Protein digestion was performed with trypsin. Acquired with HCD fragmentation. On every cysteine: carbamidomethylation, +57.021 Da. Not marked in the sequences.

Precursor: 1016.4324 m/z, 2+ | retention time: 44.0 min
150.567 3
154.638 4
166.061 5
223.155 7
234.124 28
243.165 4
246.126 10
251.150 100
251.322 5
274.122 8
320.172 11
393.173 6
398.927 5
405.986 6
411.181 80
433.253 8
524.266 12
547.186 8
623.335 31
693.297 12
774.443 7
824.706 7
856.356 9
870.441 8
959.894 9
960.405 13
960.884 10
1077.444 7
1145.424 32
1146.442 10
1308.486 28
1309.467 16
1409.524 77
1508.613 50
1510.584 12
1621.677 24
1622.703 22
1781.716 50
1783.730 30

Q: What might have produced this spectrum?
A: LHCIVTYCEYCQEEK
Certainty: very high, 99%
Next best: n/a

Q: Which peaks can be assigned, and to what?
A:
mz,ion
223.155,a2
246.126,int(CI-CO)
251.150,b2
274.122,int(CI)
393.173,b3-H2O
411.181,b3
524.266,b4
547.186,int(CQEE)
623.335,b5
693.297,y5
856.356,y6
959.894,y14^2
1145.424,y8
1308.486,y9
1409.524,y10
1508.613,y11
1621.677,y12
1781.716,y13

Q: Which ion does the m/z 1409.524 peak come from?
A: The peak at m/z 1409.524 comes from y10, that is, the last 10 residues (TYCEYCQEEK), charge 1+.